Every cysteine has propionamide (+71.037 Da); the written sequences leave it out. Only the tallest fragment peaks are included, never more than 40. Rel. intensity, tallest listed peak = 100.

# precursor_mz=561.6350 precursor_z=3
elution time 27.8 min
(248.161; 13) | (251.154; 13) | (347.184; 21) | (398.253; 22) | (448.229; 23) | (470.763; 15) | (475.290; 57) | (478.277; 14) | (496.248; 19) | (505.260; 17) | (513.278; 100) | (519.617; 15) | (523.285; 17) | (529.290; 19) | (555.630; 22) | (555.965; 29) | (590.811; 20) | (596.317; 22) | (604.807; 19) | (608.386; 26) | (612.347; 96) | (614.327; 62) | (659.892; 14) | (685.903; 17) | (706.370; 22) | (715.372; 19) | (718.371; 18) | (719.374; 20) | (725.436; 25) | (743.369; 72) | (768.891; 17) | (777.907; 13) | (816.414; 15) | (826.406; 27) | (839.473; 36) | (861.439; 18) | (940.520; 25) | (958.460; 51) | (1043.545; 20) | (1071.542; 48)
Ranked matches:
  RQLDTETNLHLNTK (confidence 99%)
Modifications: none
Chemical formula: C70H119N23O25
Calculated mass: 1681.8747 Da
Precursor mass error: +5.0 ppm
Taxon: Homo sapiens
Neutral mass: 1681.883 Da
Residues the ladder does not order: R1-L3, L11-N12
Peak assignments: b4 (513.278), y5 (612.347), b6 (743.369), b5 (614.327), y4 (475.290), b8 (958.460), b9 (1071.542), y7 (839.473), precursor-NH3^3+ (555.965), b7-H2O (826.406), y8 (940.520), y6 (725.436), b3 (398.253), precursor-H2O^3+ (555.630), b5-H2O (596.317), a9 (1043.545), b10^2+ (604.807), b4-NH3 (496.248), a6 (715.372), b12^2+ (718.371), b13^2+ (768.891), y8^2+ (470.763), internal NLHL (478.277), y2 (248.161)

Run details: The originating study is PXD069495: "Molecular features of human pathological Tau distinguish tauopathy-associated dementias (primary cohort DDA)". Material from Homo sapiens was analysed. Sample conditions: material: cerebral cortex; clinical group: Alzheimer disease; extract: sarkosyl-insoluble fraction. Digestion of the proteins employed trypsin. The instrument in this experiment was timsTOF Pro.